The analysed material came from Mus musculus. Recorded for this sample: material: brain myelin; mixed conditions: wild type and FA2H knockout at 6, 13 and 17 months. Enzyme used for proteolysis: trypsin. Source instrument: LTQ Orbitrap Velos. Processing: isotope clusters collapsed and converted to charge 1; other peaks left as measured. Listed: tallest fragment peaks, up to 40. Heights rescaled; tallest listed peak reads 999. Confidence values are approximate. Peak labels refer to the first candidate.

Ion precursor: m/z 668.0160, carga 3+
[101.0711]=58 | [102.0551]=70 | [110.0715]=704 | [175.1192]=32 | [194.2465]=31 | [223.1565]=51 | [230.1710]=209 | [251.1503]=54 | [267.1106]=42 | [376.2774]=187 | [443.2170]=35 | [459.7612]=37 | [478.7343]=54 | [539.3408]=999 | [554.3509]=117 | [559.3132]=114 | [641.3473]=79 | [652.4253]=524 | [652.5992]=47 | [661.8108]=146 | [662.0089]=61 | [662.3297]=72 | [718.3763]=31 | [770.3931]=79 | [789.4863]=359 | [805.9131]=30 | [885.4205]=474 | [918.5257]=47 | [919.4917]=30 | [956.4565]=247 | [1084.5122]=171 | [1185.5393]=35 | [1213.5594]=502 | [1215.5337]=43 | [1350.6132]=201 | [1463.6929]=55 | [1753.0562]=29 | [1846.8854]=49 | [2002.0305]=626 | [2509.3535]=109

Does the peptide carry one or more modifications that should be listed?
Yes, this peptide has a TMT 6/10/11-plex tag on the N-terminus and a TMT 6/10/11-plex tag on K12.

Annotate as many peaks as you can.
376.2774 y1
539.3408 y2
652.4253 y3
789.4863 y4
918.5257 y5
459.7612 y5++
559.3132 y7++
641.3473 b3
770.3931 b4
885.4205 b5
956.4565 b6
1084.5122 b7
1213.5594 b8
1350.6132 b9
1463.6929 b10
662.0089 prec-H2O+++
2002.0305 prec
223.1565 internal-HI-CO
251.1503 internal-HI
267.1106 internal-EH
101.0711 immonium Q
102.0551 immonium E
110.0715 immonium H
230.1710 cleaved tag

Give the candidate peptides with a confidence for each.
[TMT6plex]-YTFEDAQEHIYK[TMT6plex]
Probability: 0.99

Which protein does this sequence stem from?
Regulator of G-protein signaling 6 (Rgs6, Q9Z2H2), residues 420 to 431; it is shared, with other genes numbering 1.

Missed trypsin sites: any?
Count: 0.